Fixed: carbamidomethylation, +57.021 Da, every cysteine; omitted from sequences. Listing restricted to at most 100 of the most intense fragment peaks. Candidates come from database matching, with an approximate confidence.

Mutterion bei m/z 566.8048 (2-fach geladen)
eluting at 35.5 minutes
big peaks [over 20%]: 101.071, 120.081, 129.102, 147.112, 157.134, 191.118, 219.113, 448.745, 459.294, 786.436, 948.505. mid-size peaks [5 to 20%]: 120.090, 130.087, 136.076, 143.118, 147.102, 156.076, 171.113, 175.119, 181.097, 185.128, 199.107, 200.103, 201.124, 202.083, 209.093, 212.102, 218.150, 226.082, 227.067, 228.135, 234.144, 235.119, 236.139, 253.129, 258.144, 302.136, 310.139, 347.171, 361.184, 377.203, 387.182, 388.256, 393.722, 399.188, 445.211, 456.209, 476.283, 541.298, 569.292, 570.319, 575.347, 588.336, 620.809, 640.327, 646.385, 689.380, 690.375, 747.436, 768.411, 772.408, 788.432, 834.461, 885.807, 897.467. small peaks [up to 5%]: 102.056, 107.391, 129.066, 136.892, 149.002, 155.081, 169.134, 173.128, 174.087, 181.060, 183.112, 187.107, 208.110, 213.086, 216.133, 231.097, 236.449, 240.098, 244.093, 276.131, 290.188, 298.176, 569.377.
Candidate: FAQPTEAGLAK (confidence 99%)
Modified residues: none
Molecular formula: C51H81N13O16
Mass error: +2.3 ppm
Bonds covered: 8 of 10
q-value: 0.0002
Source protein: Uncharacterized protein (CHLRE_10g424000v5, A0A2K3D9D7)
Residues: 799-809
Taxon: Chlamydomonas reinhardtii
Stretches of unproven order: F1-A2, G8-L9
Assigned peaks: 120.08 = immonium F; 101.07 = immonium Q; 786.44 = y8; 191.12 = a2; 157.13 = int(LA-CO); 219.11 = b2; 129.10 = y1-H2O; 147.11 = y1; 448.75 = y9-H2O++; 459.29 = y5; 185.13 = int(LA); 130.09 = y1-NH3; 689.38 = y7; 218.15 = y2; 569.29 = int(PTEAGL); 388.26 = y4; 171.11 = int(GL); 199.11 = int(PT); 347.17 = b3; 181.10 = int(PT-H2O); 897.47 = y9-NH3; 200.10 = int(AQ); 456.21 = int(QPTE); 393.72 = y8++; 143.12 = int(GL-CO); 201.12 = y2-NH3; 588.34 = y6; 570.32 = y6-H2O; 302.14 = int(TEA); 399.19 = int(PTEA); 231.10 = int(TE); 213.09 = int(TE-H2O); 102.06 = immonium E; 129.07 = int(AG)

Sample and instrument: Sample from Chlamydomonas reinhardtii. Experimental condition: strain: 21gr (CC-1690, mt+); genotype: wild type; material: cilia. Enzyme used for proteolysis: trypsin. Instrument = Q Exactive HF; fragmentation = HCD.